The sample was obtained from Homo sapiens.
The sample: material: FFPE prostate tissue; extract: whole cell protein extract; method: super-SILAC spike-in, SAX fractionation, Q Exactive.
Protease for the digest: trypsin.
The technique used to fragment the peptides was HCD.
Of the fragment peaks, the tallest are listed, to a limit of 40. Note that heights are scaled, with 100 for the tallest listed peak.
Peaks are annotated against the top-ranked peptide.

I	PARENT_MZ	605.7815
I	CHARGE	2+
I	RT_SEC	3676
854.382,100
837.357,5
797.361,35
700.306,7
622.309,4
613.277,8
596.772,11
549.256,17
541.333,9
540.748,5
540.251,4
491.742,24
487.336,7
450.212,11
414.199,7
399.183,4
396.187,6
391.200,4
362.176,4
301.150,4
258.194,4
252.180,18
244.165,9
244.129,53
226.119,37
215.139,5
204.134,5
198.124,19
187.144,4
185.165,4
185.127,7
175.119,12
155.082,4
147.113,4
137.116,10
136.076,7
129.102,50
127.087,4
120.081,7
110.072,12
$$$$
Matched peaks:
175.119 → y1 +R
450.212 → y4 +GMS
613.277 → y5 +Y
700.306 → y6 +S
797.361 → y7 +P
399.183 → y7^2+
854.382 → y8 +G
491.742 → y9^2+ +K
837.357 → y8-NH3
540.251 → y10-NH3^2+
127.087 → int(GP-CO)
155.082 → int(GP)
136.076 → immonium Y
540.748 → y10-NH3^2+ isotope
Sequence: [Carbamyl]-ANKGPSYGMSR
Match confidence: fairly high, 90%
Modified residues: carbamylation on the N-terminus; Chemical formula: C49H79N17O17S; Calculated monoisotopic mass: 1209.5561 Da; Share of listed intensity explained: 42%; Bonds covered: 7 of 10; Source protein: Transgelin (TAGLN, Q01995); Organism: Homo sapiens; Precursor neutral mass: 1209.548 Da